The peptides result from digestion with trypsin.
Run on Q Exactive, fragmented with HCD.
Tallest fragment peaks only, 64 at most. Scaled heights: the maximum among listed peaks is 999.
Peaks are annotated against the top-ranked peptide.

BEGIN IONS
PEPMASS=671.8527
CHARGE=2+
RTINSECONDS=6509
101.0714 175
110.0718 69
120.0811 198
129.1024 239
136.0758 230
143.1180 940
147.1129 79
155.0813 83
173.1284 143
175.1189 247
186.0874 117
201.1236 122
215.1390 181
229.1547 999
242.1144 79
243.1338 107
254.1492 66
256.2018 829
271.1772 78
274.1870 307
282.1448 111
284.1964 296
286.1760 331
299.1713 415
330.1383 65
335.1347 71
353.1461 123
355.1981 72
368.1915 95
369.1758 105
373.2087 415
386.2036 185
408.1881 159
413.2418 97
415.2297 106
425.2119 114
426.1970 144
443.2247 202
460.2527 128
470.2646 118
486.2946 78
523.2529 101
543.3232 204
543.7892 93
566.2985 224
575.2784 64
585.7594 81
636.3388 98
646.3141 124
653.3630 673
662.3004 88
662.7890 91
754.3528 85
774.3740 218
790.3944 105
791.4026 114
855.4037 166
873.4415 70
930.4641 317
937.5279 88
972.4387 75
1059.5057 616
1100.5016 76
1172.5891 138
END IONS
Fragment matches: {"101.07": "immonium Q", "143.12": "a1+", "175.12": "y1+", "256.20": "a2+", "274.19": "y2+", "284.20": "b2+", "299.17": "internal VQA", "413.24": "b3+", "443.22": "y4-NH3+", "460.25": "y4+", "470.26": "b4+", "575.28": "y5+", "646.31": "y6+", "774.37": "y7+", "873.44": "y8+", "930.46": "y9+", "1059.51": "y10+", "1172.59": "y11+"}
Putative peptide: (+57.02)-ILEGVQADADVR
Estimated probability: 85%
Monoisotopic mass: 1341.6888 Da
Explained intensity: 42%
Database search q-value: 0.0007
Precursor neutral mass: 1341.691 Da